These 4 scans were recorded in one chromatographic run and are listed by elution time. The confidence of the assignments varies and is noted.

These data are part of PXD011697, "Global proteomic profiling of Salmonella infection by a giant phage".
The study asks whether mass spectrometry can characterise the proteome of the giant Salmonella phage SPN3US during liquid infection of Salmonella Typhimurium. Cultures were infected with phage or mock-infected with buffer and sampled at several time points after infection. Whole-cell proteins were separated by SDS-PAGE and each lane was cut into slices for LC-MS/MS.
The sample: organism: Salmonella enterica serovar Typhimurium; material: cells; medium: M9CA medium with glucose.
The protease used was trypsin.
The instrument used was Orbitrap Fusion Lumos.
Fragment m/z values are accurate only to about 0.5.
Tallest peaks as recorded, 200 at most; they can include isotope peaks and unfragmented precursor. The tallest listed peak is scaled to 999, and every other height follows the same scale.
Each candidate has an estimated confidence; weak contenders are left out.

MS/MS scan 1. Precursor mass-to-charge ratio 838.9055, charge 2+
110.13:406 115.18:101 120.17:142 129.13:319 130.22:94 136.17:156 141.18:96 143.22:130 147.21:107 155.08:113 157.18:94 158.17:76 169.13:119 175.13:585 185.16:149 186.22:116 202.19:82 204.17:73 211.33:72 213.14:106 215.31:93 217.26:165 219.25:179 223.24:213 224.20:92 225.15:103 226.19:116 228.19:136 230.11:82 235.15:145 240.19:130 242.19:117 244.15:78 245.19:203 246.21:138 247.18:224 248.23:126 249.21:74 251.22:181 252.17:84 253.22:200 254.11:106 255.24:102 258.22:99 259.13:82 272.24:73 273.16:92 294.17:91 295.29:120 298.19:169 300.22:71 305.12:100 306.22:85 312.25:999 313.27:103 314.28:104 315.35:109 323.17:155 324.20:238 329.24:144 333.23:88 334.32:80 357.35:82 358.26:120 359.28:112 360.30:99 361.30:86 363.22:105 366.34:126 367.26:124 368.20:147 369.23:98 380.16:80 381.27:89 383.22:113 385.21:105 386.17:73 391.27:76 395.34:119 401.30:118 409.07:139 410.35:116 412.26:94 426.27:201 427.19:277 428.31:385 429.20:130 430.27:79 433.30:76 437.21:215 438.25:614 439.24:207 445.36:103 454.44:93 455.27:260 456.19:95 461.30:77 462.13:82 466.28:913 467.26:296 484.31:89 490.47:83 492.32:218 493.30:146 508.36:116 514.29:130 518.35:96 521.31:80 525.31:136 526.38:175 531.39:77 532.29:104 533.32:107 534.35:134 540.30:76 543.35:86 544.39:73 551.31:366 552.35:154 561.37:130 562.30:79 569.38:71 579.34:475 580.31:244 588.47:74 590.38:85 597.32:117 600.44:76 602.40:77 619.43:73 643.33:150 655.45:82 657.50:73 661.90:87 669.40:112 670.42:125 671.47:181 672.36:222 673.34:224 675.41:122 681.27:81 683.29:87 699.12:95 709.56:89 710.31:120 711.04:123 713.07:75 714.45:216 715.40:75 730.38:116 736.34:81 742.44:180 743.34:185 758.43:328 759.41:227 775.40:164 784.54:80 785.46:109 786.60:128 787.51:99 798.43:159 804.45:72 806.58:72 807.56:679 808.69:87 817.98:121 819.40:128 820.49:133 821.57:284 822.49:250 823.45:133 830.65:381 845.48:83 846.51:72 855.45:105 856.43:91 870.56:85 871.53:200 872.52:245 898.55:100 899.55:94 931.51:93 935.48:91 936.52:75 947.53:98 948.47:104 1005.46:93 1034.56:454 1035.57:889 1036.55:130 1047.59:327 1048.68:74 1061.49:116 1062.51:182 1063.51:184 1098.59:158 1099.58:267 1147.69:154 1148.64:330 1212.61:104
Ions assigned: y1 +R = 175.13 | y4 +LGM(+15.99) = 492.32 | y8 = 935.48 | y9 +Y = 1098.59 | b2 +AA = 143.22 | b4 +AD = 329.24 | b5 +H = 466.28 | b6 +I = 579.34 | b7 +Y = 742.44 | b8 +L = 855.45 | b8²⁺ = 428.31 | y7-H2O = 804.45 | b6-H2O = 561.37 | a2 = 115.18 | a5 = 438.25 | a6 = 551.31 | Imm-H = 110.13 | Imm-Y = 136.17 | b5 13C = 467.26 | b6 13C = 580.31
Top hit: AAADHIYLSQDLGM(+15.99)R
Assignment confidence: 95%
Mods: oxidation on M14
Precursor mass error: -1.4 ppm
Bonds covered: 8 of 14
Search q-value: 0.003
Observed mass: 1675.796 Da
Order not shown by the fragments: A3-D4, S9-D11, L12-M14

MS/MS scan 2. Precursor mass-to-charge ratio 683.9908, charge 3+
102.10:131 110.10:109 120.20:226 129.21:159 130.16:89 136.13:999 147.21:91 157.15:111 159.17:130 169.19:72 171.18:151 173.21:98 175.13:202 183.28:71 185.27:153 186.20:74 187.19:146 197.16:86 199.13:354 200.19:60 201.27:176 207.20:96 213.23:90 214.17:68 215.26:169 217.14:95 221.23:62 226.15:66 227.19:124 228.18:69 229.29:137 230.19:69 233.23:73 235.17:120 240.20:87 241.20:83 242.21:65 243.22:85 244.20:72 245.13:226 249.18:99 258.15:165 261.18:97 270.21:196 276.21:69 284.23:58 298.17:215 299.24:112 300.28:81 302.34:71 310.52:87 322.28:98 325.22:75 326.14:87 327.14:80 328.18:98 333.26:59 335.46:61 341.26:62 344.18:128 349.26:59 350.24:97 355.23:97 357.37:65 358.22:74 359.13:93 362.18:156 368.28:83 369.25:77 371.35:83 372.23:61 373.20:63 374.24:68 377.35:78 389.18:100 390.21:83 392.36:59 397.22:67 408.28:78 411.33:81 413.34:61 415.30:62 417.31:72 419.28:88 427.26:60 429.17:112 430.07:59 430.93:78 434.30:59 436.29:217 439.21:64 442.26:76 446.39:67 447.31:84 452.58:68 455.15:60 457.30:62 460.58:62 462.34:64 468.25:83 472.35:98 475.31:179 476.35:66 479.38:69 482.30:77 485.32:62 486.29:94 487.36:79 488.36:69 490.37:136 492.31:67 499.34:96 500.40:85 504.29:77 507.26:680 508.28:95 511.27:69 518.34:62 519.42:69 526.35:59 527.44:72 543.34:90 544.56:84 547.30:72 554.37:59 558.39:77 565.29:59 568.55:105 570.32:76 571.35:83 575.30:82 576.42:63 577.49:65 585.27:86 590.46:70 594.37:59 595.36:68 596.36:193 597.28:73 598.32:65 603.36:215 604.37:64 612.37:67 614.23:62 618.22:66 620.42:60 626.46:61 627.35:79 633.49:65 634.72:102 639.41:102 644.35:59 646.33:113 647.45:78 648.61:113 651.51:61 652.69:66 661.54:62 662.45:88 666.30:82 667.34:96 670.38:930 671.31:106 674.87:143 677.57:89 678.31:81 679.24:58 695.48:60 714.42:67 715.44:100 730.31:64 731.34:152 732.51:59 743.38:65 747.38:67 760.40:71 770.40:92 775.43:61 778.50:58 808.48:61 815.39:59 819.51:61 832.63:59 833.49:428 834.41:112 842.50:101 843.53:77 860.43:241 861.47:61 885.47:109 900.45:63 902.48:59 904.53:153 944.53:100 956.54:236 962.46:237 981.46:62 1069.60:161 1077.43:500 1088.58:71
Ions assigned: y1 +R = 175.13 | y2 +F = 322.28 | y3 +N = 436.29 | y4 +A = 507.26 | y5 +Y = 670.38 | y6 +Y = 833.49 | y7 +E = 962.46 | y8 +D = 1077.43 | b2 +IT = 215.26 | b3 +M(+15.99) = 362.18 | b4 +L = 475.31 | b5 +Q = 603.36 | b6 +Q = 731.34 | b7 +E = 860.43 | b9 +ID = 1088.58 | y1-H2O = 157.15 | y3-NH3 = 419.28 | b2-H2O = 197.16 | b3-H2O = 344.18 | b4-H2O = 457.30 | a2 = 187.19 | a4 = 447.31 | Imm-F = 120.20 | Imm-Y = 136.13 | b4 13C = 476.35 | y4 13C = 508.28 | b5 13C = 604.37 | y5 13C = 671.31 | b6 13C = 732.51 | y6 13C = 834.41 | b7 13C = 861.47
Top hit: ITM(+15.99)LQQEIDEYYANFR
Assignment confidence: 99%
Mods: oxidation on M3
Precursor mass error: -0.4 ppm
Bonds covered: 14 of 15
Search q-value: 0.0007
Observed mass: 2048.951 Da
Order not shown by the fragments: I1-T2

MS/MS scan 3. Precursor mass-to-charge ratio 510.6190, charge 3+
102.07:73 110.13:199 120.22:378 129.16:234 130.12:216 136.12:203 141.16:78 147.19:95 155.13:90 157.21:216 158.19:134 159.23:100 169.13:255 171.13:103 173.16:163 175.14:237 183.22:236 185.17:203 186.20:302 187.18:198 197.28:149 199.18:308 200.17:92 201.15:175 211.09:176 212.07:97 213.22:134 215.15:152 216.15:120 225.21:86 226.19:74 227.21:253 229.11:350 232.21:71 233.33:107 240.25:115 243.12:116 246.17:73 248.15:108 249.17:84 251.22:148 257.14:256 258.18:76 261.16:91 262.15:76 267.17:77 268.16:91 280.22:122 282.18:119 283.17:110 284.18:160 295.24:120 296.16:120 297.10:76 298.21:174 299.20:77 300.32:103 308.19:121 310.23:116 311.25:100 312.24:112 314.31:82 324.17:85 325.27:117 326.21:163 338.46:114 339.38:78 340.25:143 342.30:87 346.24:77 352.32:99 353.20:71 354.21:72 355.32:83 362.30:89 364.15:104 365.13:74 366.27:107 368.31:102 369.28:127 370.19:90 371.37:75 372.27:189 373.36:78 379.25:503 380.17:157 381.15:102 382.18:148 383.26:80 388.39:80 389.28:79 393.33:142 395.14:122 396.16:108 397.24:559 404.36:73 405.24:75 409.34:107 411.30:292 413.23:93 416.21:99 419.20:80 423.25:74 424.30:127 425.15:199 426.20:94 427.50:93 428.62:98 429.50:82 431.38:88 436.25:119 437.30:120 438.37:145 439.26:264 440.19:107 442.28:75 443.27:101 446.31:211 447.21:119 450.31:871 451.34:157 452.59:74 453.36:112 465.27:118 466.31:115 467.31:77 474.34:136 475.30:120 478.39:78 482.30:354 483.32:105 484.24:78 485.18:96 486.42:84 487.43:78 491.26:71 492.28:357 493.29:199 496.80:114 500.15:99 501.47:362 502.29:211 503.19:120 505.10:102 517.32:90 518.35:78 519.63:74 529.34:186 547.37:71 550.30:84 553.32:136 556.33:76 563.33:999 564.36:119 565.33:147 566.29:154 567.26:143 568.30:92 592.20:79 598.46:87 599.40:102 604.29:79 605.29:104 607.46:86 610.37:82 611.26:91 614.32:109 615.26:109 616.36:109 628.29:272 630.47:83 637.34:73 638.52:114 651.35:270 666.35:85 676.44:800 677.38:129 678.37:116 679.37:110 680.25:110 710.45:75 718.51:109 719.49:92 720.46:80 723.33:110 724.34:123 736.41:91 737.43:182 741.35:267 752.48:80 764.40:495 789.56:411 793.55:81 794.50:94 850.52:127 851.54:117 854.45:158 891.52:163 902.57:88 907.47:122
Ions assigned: y1 +R = 175.14 | y2 +G = 232.21 | y3 +F = 379.25 | y4 +A = 450.31 | y5 +L = 563.33 | y6 +L = 676.44 | y7 +L = 789.56 | y8 +I = 902.57 | y12²⁺ = 637.34 | b2 +GQ = 186.20 | b3 +A = 257.14 | b4 +D = 372.27 | b6 +AG = 500.15 | b7 +Q = 628.29 | b8 +I = 741.35 | b9 +L = 854.45 | b4-H2O = 354.21 | a3 = 229.11 | Imm-F = 120.22 | y3 13C = 380.17 | y4 13C = 451.34 | y5 13C = 564.36 | y6 13C = 677.38
Top hit: GQADAGQILLLAFGR
Assignment confidence: 99%
Mods: none
Precursor mass error: -0.7 ppm
Bonds covered: 12 of 14
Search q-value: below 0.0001
Observed mass: 1528.835 Da
Order not shown by the fragments: G1-Q2, A5-G6

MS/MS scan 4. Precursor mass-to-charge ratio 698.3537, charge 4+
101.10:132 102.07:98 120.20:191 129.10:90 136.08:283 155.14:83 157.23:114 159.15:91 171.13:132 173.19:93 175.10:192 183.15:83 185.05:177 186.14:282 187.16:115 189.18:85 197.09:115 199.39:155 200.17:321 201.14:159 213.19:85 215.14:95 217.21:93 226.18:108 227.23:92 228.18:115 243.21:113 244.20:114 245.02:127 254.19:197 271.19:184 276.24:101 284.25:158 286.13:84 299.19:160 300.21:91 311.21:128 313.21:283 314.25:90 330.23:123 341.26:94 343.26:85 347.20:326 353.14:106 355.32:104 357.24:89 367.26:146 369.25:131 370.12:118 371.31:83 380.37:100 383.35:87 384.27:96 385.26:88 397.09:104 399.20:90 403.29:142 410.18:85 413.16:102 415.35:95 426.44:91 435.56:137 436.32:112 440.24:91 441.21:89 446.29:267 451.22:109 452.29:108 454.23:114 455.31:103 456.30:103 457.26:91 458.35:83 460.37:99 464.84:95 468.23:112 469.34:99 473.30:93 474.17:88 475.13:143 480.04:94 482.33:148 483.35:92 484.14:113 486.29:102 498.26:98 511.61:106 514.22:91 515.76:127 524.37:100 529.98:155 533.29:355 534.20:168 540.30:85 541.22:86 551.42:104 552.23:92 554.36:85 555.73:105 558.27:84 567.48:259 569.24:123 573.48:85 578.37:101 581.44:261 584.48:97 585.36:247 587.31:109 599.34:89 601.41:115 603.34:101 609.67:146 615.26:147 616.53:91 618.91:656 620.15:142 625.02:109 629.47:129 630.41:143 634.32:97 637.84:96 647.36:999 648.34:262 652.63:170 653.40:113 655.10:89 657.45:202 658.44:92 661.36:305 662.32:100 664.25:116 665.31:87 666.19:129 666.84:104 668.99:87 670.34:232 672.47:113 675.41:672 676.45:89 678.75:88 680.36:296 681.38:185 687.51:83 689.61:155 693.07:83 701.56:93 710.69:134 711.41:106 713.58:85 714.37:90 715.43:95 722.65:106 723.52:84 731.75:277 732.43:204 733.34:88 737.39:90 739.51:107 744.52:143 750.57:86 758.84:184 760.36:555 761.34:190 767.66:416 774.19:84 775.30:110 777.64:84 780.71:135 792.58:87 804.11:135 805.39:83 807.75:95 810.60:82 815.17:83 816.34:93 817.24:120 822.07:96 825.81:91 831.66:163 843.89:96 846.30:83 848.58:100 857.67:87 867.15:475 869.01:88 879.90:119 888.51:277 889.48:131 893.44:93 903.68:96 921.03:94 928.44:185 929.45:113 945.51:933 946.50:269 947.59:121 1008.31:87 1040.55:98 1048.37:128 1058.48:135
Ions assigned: y1 +R = 175.10 | y2 +T = 276.24 | y3 +A = 347.20 | y4 +V = 446.29 | y5 +S = 533.29 | y6 +N = 647.36 | y7 +I = 760.36 | y8 +Q = 888.51 | y9 +G = 945.51 | b2 +ST = 189.18 | b10²⁺ = 618.91 | b11²⁺ +I = 675.41 | b13²⁺ +LA = 767.66 | b15²⁺ +QA = 867.15 | y5 13C = 534.20 | y6 13C = 648.34 | y7 13C = 761.34 | y8 13C = 889.48 | y9 13C = 946.50
Top hit: STLM(+15.99)THM(+15.99)LC(+57.02)EILAQALGQINSVATR
Assignment confidence: 50%
Runners-up: STLM(+15.99)THM(+15.99)LC(+57.02)ELLAQALGQINSVATR, 50%
Observed mass: 2789.386 Da